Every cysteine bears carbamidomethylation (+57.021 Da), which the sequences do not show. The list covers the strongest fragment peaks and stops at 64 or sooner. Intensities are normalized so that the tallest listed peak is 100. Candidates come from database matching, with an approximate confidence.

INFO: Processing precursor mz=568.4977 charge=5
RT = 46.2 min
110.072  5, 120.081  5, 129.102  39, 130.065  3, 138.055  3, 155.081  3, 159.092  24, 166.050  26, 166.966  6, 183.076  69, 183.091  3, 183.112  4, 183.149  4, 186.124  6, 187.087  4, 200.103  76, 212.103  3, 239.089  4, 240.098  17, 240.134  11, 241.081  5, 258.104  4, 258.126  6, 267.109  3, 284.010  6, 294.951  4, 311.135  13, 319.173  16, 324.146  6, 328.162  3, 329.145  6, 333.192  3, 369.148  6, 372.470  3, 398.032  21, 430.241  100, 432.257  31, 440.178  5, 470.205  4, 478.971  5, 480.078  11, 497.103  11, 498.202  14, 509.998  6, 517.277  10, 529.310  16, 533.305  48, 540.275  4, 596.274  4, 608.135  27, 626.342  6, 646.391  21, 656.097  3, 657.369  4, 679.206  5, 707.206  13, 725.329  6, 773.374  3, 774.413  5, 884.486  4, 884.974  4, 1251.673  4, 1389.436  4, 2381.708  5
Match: AQQEAWVEKPSFGKPLEEHLTISGR with an M+1 precursor [fairly confident]
Modified residues: none | From protein: Rho GTPase-activating protein 44 (ARHGAP44, Q17R89) | Species: Homo sapiens
Annotation: 110.07 is imm. H, 120.08 is imm. F, 159.09 is imm. W, 183.08 is b2-NH3, 186.12 is internal GK, 200.10 is b2, 258.13 is internal AW, 267.11 is internal EH, 311.14 is b3-NH3, 319.17 is y3, 328.16 is b3, 329.15 is internal QEA, 333.19 is internal FGK, 432.26 is y4, 440.18 is b4-NH3, 517.28 is internal PSFGK, 533.31 is y5, 626.34 is y11^2+, 646.39 is y6, 1251.67 is y11

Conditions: Species: Homo sapiens. Proteins were digested with trypsin. Fragmentation type: HCD.